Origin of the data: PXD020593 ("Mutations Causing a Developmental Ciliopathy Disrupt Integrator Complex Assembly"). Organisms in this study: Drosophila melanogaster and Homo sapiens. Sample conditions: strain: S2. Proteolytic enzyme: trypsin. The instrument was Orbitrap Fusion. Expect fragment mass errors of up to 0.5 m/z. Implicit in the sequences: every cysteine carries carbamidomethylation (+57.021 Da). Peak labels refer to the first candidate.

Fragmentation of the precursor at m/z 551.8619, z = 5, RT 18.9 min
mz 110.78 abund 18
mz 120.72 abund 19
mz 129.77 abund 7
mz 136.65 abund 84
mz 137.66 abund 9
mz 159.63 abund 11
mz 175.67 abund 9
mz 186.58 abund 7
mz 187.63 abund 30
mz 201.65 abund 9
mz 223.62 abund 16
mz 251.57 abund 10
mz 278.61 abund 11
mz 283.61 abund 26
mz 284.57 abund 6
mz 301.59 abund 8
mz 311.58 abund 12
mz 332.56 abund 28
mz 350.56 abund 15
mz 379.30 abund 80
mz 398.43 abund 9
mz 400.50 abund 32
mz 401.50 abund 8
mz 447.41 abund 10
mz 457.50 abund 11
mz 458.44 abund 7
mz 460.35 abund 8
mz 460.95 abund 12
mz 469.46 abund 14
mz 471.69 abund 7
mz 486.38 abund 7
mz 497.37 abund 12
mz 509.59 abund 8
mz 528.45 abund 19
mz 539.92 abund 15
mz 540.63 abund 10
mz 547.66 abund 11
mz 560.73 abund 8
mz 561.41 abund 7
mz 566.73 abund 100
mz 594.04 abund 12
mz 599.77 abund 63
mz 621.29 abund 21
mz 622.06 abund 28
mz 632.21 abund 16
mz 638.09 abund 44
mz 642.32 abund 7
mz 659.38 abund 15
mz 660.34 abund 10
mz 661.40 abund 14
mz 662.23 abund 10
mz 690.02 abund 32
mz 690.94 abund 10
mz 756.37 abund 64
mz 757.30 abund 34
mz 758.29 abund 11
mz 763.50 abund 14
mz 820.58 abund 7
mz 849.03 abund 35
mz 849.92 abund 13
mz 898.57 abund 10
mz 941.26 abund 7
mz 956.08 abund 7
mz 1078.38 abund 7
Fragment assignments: y(3) +PQR (400.50), y(4) +K (528.45), y(5) +M (659.38), y(6) +P (756.37), y(7)^2+ +H (447.41), y(10)^2+ +GAG (539.92), y(12)^2+ +HY (690.02), y(12)^3+ (460.35), y(13)^2+ +F (763.50), y(13)^3+ (509.59), y(14)^2+ +N (820.58), y(14)^3+ (547.66), y(15)^2+ +G (849.03), y(15)^3+ (566.73), y(16)^2+ +V (898.57), y(16)^3+ (599.77), y(17)^2+ +D (956.08), y(17)^3+ (638.09), b(4) (497.37), y(3) isotope (401.50), y(6) isotope (757.30)
Possible identities:
1. VSYFYNADVGNFHYGAGHPMKPQR (99%)
PTMs: none
Precursor mass error: -1.1 ppm
Explained intensity: 45%
Bond coverage: 13 of 23
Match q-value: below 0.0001
Source protein: Histone deacetylase (HDAC3, Q9VNC2)
Location: 6-29